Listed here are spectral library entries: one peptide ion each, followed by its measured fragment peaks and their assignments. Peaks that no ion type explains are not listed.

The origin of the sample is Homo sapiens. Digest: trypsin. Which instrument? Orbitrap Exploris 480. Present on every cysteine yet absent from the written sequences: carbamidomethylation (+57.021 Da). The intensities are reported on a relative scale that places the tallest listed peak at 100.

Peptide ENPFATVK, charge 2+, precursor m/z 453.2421
(102.0553,19) a1
(120.0813,28) imm. F
(129.1025,24) y1-H2O
(130.0868,9) y1-NH3
(147.1134,16) y1
(216.0984,10) a2
(226.0830,32) b2-H2O
(244.0930,13) b2
(331.6982,73) y6++
(347.2306,12) y3
(418.2680,19) y4
(565.3363,25) y5
(662.3893,100) y6
Confidence in the match: very high

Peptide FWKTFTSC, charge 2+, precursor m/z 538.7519
(120.0812,100) imm. F
(133.0433,16) imm. C(cam)
(159.0920,10) imm. W
(179.0489,83) y1
(248.0703,4) y2-H2O
(249.1245,4) internal TF
(266.0815,41) y2
(306.1613,31) a2
(315.1819,5) internal WK
(334.1561,17) b2
(367.1296,7) y3
(416.2293,23) internal WKT
(478.2682,4) internal KTFT
(563.3016,7) b4
(692.3563,5) b5-H2O
(725.3287,7) y6-H2O
(743.3421,71) y6
(811.4181,7) b6
(880.4387,5) b7-H2O
(898.4518,6) b7
(929.4219,28) y7
Confidence in the match: very high